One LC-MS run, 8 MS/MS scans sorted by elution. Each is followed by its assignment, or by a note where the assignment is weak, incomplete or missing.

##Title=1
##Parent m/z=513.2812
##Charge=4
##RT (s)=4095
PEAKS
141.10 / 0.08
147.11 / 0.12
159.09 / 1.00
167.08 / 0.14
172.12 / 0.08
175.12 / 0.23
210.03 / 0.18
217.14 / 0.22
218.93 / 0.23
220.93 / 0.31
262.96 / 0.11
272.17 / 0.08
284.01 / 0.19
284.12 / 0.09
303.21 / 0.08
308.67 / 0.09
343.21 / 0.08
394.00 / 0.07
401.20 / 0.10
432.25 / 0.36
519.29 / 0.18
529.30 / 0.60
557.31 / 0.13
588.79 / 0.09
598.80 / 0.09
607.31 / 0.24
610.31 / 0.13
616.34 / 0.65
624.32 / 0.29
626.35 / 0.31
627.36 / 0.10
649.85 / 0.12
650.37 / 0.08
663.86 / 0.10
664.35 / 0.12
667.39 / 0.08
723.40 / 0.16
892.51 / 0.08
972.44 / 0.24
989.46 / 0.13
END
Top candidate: ARLTDENGDKILPPPPSTK selected as M+1
Match probability: 90%
Backbone bonds with an ion: 8 of 18; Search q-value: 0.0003
What each peak is: 147.11: y1, 159.09: y3-18^2+, 432.25: y4, 529.30: y5, 557.31: b5, 598.80: b11-17^2+, 607.31: b11^2+, 626.35: y6, 663.86: b12^2+, 723.40: y7, 972.44: b9

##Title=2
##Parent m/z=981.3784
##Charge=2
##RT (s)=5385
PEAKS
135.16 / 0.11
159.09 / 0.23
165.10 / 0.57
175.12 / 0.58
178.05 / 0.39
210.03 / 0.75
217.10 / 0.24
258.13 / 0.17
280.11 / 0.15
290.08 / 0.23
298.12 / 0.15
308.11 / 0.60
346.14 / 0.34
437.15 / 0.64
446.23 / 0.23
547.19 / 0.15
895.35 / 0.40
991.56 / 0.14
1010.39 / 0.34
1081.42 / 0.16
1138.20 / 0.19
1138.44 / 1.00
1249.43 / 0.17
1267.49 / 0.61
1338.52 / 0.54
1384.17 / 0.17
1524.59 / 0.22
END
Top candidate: FC(+57.02)EWAEGADC(+57.02)SSDVGDR selected as M+1
Match probability: 99%
Backbone bonds with an ion: 10 of 16; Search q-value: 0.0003
What each peak is: 159.09: imm W, 175.12: y1, 258.13: int(WA), 280.11: a2, 290.08: int(C(+57.02)E), 308.11: b2, 437.15: b3, 446.23: y4, 895.35: y8, 1010.39: y9, 1081.42: y10, 1138.44: y11, 1267.49: y12, 1338.52: y13, 1524.59: y14

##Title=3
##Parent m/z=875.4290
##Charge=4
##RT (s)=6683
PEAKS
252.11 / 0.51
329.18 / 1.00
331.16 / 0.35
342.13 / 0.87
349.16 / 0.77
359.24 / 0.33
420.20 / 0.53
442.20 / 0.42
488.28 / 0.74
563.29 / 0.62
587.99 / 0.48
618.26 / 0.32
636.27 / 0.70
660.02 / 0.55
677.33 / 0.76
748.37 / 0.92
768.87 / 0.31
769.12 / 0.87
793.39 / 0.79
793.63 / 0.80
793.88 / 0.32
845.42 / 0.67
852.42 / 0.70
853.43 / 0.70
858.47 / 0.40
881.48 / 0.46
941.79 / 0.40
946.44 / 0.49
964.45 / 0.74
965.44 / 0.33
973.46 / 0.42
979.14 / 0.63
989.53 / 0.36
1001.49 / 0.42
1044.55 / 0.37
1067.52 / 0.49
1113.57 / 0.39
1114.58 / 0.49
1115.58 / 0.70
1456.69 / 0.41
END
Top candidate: TLNPHNASEPTQDDTDYLSAERVALRDELAR selected as M+1
Match probability: 90%
Backbone bonds with an ion: 9 of 30; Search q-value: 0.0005
What each peak is: 329.18: b3, 349.16: int(NPH), 359.24: y3, 420.20: int(PHNA), 442.20: int(PTQD), 488.28: y4, 563.29: b5, 587.99: y15^3+, 636.27: int(PHNASE), 660.02: y17^3+, 677.33: b6, 748.37: b7, 845.42: y22^3+, 881.48: y15^2+, 946.44: b9-18, 964.45: b9, 979.14: y26^3+, 989.53: y17^2+

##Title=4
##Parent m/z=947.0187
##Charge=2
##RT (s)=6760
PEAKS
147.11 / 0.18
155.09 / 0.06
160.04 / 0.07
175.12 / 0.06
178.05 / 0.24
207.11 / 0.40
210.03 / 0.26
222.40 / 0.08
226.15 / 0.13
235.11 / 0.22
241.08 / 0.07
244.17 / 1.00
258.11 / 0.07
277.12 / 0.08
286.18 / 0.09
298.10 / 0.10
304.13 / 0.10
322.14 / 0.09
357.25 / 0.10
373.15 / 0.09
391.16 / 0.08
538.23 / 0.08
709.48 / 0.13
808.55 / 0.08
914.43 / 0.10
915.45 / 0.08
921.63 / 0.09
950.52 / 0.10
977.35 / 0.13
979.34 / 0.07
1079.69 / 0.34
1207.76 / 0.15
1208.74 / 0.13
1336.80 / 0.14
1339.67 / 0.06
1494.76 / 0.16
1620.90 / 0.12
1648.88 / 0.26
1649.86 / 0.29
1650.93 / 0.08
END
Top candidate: SFSSFEQGTLVRPVLPK selected as M+1
Match probability: 99%
Backbone bonds with an ion: 12 of 16; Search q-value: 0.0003
What each peak is: 147.11: y1, 207.11: a2, 226.15: y2-18, 235.11: b2, 244.17: y2, 258.11: int(EQ), 277.12: int(FE), 304.13: b3-18, 322.14: b3, 357.25: y3, 391.16: b4-18, 538.23: b5-18, 709.48: y6, 808.55: y7, 921.63: y8, 1079.69: y10, 1207.76: y11, 1336.80: y12, 1339.67: b12, 1648.88: b15

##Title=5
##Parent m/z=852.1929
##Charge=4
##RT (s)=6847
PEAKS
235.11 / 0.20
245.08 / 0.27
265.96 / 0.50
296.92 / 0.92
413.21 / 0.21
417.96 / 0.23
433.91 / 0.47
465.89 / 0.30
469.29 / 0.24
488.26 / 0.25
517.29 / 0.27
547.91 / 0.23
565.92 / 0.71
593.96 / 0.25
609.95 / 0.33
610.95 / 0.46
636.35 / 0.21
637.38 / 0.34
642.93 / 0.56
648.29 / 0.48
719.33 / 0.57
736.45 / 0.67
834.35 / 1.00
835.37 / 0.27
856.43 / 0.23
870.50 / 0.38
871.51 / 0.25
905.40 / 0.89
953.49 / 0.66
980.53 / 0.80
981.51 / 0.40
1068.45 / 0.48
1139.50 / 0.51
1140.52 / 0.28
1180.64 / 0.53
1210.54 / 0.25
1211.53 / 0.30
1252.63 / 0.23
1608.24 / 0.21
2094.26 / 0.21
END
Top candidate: VRVNPAVEDLSPAQQHKLVLAAYADAC(+57.02)QQGR selected as M+1
Match probability: 90%
Backbone bonds with an ion: 13 of 30; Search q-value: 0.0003
What each peak is: 235.11: int(AY), 245.08: int(ED), 413.21: int(DLSP), 469.29: b4, 488.26: y4, 637.38: b6, 648.29: y5, 719.33: y6, 736.45: b7, 834.35: y7, 905.40: y8, 980.53: b9, 1068.45: y9, 1139.50: y10, 1180.64: b11, 1210.54: y11, 1211.53: y11 iso1

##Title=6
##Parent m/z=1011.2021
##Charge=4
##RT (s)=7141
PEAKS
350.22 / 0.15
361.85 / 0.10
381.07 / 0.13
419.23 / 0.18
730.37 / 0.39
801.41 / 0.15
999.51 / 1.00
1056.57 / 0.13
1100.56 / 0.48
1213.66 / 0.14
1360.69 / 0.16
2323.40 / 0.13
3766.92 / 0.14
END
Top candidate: VLHSSC(+57.02)SEGTLTHAC(+57.02)SPC(+57.02)SAMMMSGFITPTAPDVSQGK selected as M+2
Match probability: 60%
What each peak is: 350.22: b3, 419.23: y4, 730.37: y7, 801.41: y8, 999.51: y10, 1100.56: y11, 1213.66: y12, 1360.69: y13

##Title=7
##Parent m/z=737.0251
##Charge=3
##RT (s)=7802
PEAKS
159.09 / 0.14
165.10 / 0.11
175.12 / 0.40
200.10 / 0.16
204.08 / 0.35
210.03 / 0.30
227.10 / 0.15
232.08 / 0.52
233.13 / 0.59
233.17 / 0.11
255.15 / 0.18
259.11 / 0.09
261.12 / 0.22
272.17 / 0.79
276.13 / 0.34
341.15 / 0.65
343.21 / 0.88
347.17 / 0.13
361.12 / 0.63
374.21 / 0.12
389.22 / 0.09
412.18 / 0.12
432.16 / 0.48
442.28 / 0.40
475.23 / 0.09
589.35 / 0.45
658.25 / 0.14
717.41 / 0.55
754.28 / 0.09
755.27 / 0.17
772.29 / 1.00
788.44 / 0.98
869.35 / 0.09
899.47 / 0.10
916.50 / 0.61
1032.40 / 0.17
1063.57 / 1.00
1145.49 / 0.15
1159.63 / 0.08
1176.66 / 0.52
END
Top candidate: C(+57.02)AEAPENPYLFQAQFVAPR selected as M+1
Match probability: 99%
Backbone bonds with an ion: 16 of 18; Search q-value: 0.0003
What each peak is: 175.12: y1, 200.10: int(QA), 204.08: a2, 227.10: int(PE), 232.08: b2, 233.13: int(PY-28), 255.15: y2-17, 261.12: int(PY), 272.17: y2, 276.13: int(FQ), 341.15: int(PEN), 343.21: y3, 347.17: int(FQA), 361.12: b3, 374.21: int(PYL), 389.22: int(LFQ), 412.18: int(APEN), 432.16: b4, 442.28: y4, 589.35: y5, 658.25: b6, 717.41: y6, 754.28: b7-18, 755.27: b7-17, 772.29: b7, 788.44: y7, 869.35: b8, 899.47: y8-17, 916.50: y8, 1063.57: y9, 1145.49: b10, 1159.63: y10-17, 1176.66: y10

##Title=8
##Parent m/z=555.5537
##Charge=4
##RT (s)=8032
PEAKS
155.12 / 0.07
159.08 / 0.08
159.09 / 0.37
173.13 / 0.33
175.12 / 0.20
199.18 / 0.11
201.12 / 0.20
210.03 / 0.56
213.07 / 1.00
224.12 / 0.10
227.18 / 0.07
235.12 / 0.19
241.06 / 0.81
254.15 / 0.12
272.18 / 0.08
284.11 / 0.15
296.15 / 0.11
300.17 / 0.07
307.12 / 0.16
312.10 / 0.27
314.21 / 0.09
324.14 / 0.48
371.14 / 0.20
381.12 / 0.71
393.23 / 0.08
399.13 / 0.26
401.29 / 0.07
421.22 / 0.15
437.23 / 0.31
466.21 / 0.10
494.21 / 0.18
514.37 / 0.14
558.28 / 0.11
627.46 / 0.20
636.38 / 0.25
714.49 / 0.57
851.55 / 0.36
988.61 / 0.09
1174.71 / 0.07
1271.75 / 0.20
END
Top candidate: C(+39.99)PASILWHPSVHHSLLLLR
Match probability: 75%
What each peak is: 159.08: int(AS), 159.09: imm W, 173.13: int(SI-28), 175.12: y1, 199.18: int(IL-28), 201.12: int(SI), 213.07: a2, 227.18: int(IL), 235.12: int(HP), 241.06: b2, 284.11: a3, 296.15: int(WH-28), 300.17: int(LW), 312.10: b3, 314.21: int(SIL), 324.14: int(WH), 371.14: a4, 381.12: b4-18, 399.13: b4, 401.29: y3, 421.22: int(HPSV), 437.23: int(LWH), 494.21: b5-18, 514.37: y4, 558.28: int(PSVHH), 627.46: y5, 636.38: y11^2+, 714.49: y6, 851.55: y7, 988.61: y8, 1174.71: y10, 1271.75: y11

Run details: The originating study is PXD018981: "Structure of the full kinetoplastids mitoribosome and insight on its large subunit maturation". The study covers Leishmania tarentolae and Trypanosoma cruzi cruzi. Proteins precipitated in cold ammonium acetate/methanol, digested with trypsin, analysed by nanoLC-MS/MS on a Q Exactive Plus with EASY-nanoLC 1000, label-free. Peptides were produced with trypsin as the protease. Which fragmentation method? HCD.